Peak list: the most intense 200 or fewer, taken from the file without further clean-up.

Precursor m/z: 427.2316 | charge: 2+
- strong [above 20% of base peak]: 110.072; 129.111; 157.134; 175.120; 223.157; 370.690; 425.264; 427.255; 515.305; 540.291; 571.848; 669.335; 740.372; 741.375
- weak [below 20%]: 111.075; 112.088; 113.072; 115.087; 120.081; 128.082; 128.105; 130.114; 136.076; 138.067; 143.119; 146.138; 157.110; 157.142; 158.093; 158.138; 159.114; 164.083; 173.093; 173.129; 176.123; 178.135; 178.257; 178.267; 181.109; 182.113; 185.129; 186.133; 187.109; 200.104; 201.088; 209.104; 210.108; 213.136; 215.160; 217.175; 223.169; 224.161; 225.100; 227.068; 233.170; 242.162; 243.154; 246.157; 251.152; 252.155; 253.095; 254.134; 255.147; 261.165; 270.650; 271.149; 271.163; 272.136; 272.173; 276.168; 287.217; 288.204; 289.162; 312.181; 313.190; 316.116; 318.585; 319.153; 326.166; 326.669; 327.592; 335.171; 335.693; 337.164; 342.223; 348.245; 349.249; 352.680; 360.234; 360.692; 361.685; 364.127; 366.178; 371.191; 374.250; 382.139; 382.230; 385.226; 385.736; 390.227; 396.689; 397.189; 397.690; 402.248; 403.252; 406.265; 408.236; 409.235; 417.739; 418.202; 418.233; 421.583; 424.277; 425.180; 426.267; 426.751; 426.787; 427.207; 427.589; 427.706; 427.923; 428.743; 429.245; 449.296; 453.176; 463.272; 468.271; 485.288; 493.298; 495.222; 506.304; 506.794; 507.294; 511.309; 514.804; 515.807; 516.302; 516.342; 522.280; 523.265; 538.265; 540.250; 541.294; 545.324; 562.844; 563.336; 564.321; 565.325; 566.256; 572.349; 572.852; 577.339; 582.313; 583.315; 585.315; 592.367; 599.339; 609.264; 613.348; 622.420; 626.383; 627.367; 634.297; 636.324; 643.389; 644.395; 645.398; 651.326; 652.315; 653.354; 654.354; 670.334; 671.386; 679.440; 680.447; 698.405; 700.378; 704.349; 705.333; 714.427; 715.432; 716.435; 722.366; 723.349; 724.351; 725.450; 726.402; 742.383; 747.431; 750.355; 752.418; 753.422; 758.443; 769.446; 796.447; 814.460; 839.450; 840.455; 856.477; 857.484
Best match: IAEDHLR (confidence 0.99)
Modified residues: none | Elemental formula: C36H60N12O12 | Error: +3.8 ppm | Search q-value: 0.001 | Source protein: Poly(A) polymerase protein (papS, Q2K5S0) | Residues: 120-126 | Precursor neutral mass: 852.449 Da | Order not shown by the fragments: none
Fragment matches: [(740.372, "y_6"), (669.335, "y_5"), (110.072, "H immonium"), (425.264, "y_3"), (370.690, "y_6²⁺"), (157.134, "a_2"), (175.120, "y_1"), (540.291, "y_4"), (223.157, "internal HL-CO"), (741.375, "y_6 isotope"), (185.129, "b_2"), (670.334, "y_5 isotope"), (326.166, "y_5-H2O²⁺"), (251.152, "internal HL"), (288.204, "y_2"), (371.191, "y_6²⁺ isotope"), (426.267, "y_3 isotope"), (270.650, "y_4²⁺"), (335.171, "y_5²⁺"), (651.326, "y_5-H2O"), (173.093, "internal AE-CO"), (541.294, "y_4 isotope"), (723.349, "y_6-NH3"), (722.366, "y_6-H2O"), (652.315, "y_5-NH3"), (111.075, "H immonium isotope"), (382.139, "internal EDH"), (201.088, "internal AE"), (158.093, "y_1-NH3"), (566.256, "b_5"), (112.088, "R-NH3 immonium"), (224.161, "internal HL-CO isotope"), (408.236, "y_3-NH3"), (326.669, "y_5-H2O²⁺ isotope"), (538.265, "a_5"), (253.095, "internal DH"), (453.176, "internal AEDH"), (364.127, "internal EDH-H2O"), (523.265, "y_4-NH3"), (176.123, "y_1 isotope"), (158.138, "a_2 isotope"), (316.116, "internal AED"), (495.222, "internal EDHL"), (252.155, "internal HL isotope"), (742.383, "y_6 2nd isotope"), (366.178, "internal DHL"), (724.351, "y_6-NH3 isotope"), (157.110, "y_1-H2O"), (225.100, "internal DH-CO"), (271.149, "y_4²⁺ isotope"), (522.280, "y_4-H2O"), (186.133, "b_2 isotope"), (361.685, "y_6-H2O²⁺")]

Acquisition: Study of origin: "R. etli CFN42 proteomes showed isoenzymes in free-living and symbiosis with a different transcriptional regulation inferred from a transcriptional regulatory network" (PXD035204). Taxonomy: Rhizobium etli CFN 42. Experimental condition: strain: CFN42; material: bacteroids from root nodules; setting: symbiosis with Phaseolus vulgaris; time: 18 days post-inoculation. The peptides come from proteins digested with trypsin. The spectra come from LTQ, and fragmentation was by HCD.